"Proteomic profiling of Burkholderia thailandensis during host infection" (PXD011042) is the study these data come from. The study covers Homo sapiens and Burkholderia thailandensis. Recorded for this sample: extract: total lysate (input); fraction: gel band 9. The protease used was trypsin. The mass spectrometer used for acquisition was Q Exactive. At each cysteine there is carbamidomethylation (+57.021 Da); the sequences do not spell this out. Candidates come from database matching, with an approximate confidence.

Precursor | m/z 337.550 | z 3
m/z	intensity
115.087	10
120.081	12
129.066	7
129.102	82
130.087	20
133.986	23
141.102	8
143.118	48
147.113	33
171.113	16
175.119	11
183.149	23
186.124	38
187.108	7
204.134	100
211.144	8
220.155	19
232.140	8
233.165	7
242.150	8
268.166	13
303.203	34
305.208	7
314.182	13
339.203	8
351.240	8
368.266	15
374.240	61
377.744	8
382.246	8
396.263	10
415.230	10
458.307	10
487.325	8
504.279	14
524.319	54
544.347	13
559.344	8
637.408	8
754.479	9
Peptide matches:
* AGKPIGIAVGK (99%)
Modifications: none
Calculated monoisotopic mass: 1009.6284 Da
Precursor neutral mass: 1009.628 Da
Specificity: one end was not made by the enzyme
Matched peaks:
ion	m/z
y1	147.113
y2	204.134
y3	303.203
y4	374.240
y5	487.325
y6	544.347
y8	754.479
y8 2+	377.744
b2	129.066
b6	524.319
b7	637.408
y1-H2O	129.102
y1-NH3	130.087
y2-H2O	186.124
y2-NH3	187.108
b3-H2O 2+	120.081
internal IG-CO	143.118
internal IG	171.113
internal PI-CO	183.149
internal PI	211.144
internal GIA	242.150
internal PIG	268.166
internal GKPI	396.263